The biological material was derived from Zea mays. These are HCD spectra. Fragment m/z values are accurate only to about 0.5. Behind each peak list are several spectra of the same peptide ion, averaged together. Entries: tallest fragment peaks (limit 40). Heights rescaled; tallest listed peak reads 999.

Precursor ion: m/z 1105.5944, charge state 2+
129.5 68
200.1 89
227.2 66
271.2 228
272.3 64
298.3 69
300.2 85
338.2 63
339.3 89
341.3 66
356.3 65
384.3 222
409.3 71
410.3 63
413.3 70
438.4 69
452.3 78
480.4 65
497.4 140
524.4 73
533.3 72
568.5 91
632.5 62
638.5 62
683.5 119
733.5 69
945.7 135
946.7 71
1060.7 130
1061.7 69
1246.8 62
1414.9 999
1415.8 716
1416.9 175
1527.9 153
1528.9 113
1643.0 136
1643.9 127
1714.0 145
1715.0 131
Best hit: AAQLLADLPAADDVLSLAWTR, 0.99
PTMs: none
Chemical formula: C99H160N26O31
Explained intensity: 73%
Bond coverage: 11 of 20
Fragment annotation: 533.3 -> y(4), 733.5 -> y(6), 945.7 -> y(8), 1060.7 -> y(9), 1246.8 -> y(11), 1414.9 -> y(13), 1527.9 -> y(14), 1643.0 -> y(15), 1714.0 -> y(16), 271.2 -> b(3), 384.3 -> b(4), 497.4 -> b(5), 568.5 -> b(6), 683.5 -> b(7), 480.4 -> b(5)-NH3, 356.3 -> a(4), 1061.7 -> y(9) iso1, 1415.8 -> y(13) iso1, 1528.9 -> y(14) iso1, 1643.9 -> y(15) iso1, 1715.0 -> y(16) iso1